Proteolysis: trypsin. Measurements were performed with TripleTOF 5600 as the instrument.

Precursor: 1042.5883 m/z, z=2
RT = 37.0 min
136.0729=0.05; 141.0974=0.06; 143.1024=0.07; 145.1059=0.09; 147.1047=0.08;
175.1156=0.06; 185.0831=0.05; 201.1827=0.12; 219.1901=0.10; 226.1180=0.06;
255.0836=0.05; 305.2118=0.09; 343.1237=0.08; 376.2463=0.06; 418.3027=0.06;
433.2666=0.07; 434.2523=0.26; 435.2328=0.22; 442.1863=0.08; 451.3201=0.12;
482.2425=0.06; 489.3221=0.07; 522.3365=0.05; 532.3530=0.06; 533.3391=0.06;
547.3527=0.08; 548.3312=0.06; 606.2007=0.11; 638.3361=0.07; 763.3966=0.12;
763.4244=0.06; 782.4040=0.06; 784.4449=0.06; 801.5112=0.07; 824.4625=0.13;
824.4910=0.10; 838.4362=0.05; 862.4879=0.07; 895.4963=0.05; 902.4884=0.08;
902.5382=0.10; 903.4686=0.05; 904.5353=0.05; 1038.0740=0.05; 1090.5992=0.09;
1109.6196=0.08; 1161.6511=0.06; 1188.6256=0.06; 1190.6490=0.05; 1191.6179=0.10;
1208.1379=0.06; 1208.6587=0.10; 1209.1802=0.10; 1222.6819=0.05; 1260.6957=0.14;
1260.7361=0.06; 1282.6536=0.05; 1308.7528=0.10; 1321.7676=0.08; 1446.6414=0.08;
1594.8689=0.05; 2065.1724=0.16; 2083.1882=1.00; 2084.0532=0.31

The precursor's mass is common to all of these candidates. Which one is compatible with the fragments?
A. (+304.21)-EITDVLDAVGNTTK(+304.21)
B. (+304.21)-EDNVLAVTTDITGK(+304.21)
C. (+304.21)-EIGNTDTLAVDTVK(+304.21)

Result: A, (+304.21)-EITDVLDAVGNTTK(+304.21).

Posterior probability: 0.99
Assignments: 305.2118 = whole tag, 434.2523 = b1, 451.3201 = y1, 547.3527 = b2, 763.4244 = b4, 824.4910 = y5, 862.4879 = b5, 1090.5992 = b7, 1109.6196 = y8, 1161.6511 = b8, 1222.6819 = y9, 1260.6957 = b9, 1321.7676 = y10